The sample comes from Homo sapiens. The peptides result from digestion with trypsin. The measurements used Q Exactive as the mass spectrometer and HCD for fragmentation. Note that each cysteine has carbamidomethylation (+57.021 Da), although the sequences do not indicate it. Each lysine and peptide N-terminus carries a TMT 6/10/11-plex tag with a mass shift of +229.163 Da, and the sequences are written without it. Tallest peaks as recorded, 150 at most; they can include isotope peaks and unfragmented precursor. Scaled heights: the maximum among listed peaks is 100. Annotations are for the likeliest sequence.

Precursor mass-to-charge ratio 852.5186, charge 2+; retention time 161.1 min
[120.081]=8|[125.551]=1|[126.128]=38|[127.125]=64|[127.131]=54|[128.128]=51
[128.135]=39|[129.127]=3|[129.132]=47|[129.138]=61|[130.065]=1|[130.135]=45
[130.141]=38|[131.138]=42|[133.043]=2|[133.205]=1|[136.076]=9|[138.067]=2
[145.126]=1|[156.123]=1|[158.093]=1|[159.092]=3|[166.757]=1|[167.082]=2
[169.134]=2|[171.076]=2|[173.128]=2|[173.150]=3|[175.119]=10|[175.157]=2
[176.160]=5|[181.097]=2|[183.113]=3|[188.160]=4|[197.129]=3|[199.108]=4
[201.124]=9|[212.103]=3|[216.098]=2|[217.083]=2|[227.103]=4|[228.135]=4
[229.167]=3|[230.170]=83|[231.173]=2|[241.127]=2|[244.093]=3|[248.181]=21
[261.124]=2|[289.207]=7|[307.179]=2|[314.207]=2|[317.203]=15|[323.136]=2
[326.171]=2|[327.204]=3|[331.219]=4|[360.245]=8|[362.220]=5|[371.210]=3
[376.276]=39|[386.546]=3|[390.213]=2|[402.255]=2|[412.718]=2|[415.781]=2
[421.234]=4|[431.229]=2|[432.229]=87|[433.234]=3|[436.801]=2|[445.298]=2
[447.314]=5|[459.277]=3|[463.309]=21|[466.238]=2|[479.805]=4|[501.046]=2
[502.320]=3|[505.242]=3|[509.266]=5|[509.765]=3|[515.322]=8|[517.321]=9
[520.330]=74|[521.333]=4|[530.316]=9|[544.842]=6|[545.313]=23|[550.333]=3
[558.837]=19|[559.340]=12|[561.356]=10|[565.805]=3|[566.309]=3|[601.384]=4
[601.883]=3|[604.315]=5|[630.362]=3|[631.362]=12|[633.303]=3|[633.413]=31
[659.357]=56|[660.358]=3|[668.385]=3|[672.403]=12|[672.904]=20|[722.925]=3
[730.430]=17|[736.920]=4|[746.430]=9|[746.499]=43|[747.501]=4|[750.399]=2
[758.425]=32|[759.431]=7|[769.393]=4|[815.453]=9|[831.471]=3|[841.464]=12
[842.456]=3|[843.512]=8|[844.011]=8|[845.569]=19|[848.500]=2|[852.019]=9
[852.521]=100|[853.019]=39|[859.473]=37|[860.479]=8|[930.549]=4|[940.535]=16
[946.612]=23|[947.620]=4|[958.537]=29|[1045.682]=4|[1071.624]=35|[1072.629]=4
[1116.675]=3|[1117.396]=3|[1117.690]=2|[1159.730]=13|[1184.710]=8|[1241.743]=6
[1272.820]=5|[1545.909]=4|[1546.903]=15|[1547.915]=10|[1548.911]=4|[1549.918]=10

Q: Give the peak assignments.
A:
prec²⁺	852.52
b2	432.23
whole tag	230.17
y3	520.33
reporter ion	127.13
reporter ion	129.14
b4	659.36
reporter ion	127.13
reporter ion	128.13
reporter ion	129.13
reporter ion	130.14
y5	746.50
reporter ion	131.14
prec²⁺ M+1	853.02
reporter ion	128.14
y1	376.28
reporter ion	130.14
reporter ion	126.13
b6	859.47
b8	1071.62
b5	758.43
y4	633.41
b7	958.54
y7	946.61
b3	545.31
y2	463.31
y6	845.57
a5	730.43
b7-H2O	940.54
b1	317.20
y9	1159.73
b6-H2O	841.46
a4	631.36
internal VT	201.12
a3	517.32
prec-H2O²⁺	843.51
prec-H2O²⁺ M+1	844.01
b9	1184.71
b6 M+1	860.48
b5 M+1	759.43
a1	289.21
b10	1241.74
y10	1272.82
y8	1045.68
a7	930.55
y5 M+1	747.50
b8 M+1	1072.63
y3 M+1	521.33
internal IN	228.14
y7 M+1	947.62
b4 M+1	660.36
reporter ion	129.13
internal VT-H2O	183.11
b2 M+1	433.23
internal INV	327.20
y3-H2O	502.32
whole tag M+1	231.17
y2-H2O	445.30
internal VT-CO	173.13
internal TVL	314.21

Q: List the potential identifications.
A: {"SDINVTVLIGSK": "99%"}